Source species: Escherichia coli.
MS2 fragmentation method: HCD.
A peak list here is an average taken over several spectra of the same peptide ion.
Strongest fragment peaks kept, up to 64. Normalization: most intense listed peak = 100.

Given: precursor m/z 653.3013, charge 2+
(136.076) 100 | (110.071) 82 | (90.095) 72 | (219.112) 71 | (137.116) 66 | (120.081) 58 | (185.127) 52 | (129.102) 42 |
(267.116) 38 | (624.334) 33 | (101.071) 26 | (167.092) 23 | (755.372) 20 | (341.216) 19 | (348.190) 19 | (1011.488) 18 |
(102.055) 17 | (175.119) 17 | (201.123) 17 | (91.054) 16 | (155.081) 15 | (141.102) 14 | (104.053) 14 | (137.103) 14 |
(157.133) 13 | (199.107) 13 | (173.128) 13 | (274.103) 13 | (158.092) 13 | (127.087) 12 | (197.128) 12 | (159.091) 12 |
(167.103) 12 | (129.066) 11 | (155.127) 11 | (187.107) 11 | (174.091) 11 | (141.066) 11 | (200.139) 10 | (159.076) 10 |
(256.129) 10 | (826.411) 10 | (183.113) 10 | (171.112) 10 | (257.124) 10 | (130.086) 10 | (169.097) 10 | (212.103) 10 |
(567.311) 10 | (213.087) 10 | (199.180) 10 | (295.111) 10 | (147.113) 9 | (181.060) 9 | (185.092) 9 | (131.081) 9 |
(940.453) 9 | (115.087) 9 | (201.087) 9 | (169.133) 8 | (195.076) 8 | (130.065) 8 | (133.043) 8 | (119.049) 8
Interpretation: YMANAMGPEGVR[Label:13C(6)15N(4)]
Probability correct: 0.99
PTMs: a heavy SILAC label on R12 | Molecular formula: C48[13C]6H86N12[15N]4O17S2 | Theoretical neutral mass: 1304.5881 Da | Matched intensity: 28% | Bonds covered: 8 of 11 | From protein: Enoyl-[acyl-carrier-protein] reductase [NADH] FabI (fabI, P0AEK4) | Position in protein: 172-183 | Organism: Escherichia coli | Stretches of unproven order: Y1-M2, P8-E9, G10-V11
Labelled peaks:
(136.076) 100 immonium Y | (110.071) 82 unknown | (90.095) 72 unknown | (219.112) 71 unknown | (137.116) 66 unknown | (120.081) 58 unknown | (185.127) 52 y_1 | (129.102) 42 unknown |
(267.116) 38 a_2 | (624.334) 33 y_6 | (101.071) 26 unknown | (167.092) 23 unknown | (755.372) 20 y_7 | (341.216) 19 y_3 | (348.190) 19 unknown | (1011.488) 18 y_10 |
(102.055) 17 immonium E | (175.119) 17 unknown | (201.123) 17 unknown | (91.054) 16 unknown | (155.081) 15 unknown | (141.102) 14 unknown | (104.053) 14 immonium M | (137.103) 14 unknown |
(157.133) 13 unknown | (199.107) 13 unknown | (173.128) 13 unknown | (274.103) 13 unknown | (158.092) 13 unknown | (127.087) 12 unknown | (197.128) 12 unknown | (159.091) 12 unknown |
(167.103) 12 unknown | (129.066) 11 unknown | (155.127) 11 unknown | (187.107) 11 unknown | (174.091) 11 unknown | (141.066) 11 unknown | (200.139) 10 unknown | (159.076) 10 unknown |
(256.129) 10 unknown | (826.411) 10 y_8 | (183.113) 10 unknown | (171.112) 10 unknown | (257.124) 10 int. ANA | (130.086) 10 unknown | (169.097) 10 unknown | (212.103) 10 unknown |
(567.311) 10 y_5 | (213.087) 10 unknown | (199.180) 10 unknown | (295.111) 10 b_2 | (147.113) 9 unknown | (181.060) 9 unknown | (185.092) 9 unknown | (131.081) 9 unknown |
(940.453) 9 y_9 | (115.087) 9 unknown | (201.087) 9 unknown | (169.133) 8 unknown | (195.076) 8 unknown | (130.065) 8 unknown | (133.043) 8 unknown | (119.049) 8 unknown